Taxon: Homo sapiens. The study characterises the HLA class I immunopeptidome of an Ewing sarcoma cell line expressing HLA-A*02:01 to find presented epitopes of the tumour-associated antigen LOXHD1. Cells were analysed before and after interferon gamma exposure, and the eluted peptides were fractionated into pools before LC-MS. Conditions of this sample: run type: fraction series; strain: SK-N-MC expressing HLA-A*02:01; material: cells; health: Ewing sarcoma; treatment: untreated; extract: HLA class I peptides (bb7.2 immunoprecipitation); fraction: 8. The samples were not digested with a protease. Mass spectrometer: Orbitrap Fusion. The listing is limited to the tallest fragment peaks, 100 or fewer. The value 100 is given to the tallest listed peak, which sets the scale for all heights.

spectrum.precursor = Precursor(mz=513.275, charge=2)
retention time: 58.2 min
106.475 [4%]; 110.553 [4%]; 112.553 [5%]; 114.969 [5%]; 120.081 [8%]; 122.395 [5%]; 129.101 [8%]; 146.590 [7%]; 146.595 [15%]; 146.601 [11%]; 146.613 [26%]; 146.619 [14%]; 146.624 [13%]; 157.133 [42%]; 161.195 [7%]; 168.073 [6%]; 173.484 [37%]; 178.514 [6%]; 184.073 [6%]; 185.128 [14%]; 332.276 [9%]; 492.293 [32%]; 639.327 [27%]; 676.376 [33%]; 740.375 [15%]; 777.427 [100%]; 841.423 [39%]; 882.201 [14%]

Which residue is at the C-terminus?
The residue is leucine or isoleucine (L/I).

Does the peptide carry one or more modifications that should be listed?
Yes. What should be reported: oxidation on M5.

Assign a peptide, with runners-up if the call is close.
ALTTM[Oxidation]GFRL
Reliability: almost certain
Close rivals: n/a

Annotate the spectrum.
mz,ion
120.081,imm. F
157.133,a(2)
185.128,b(2)
492.293,y(4)
639.327,y(5)
676.376,y(6)-CH4SO
740.375,y(6)
777.427,y(7)-CH4SO
841.423,y(7)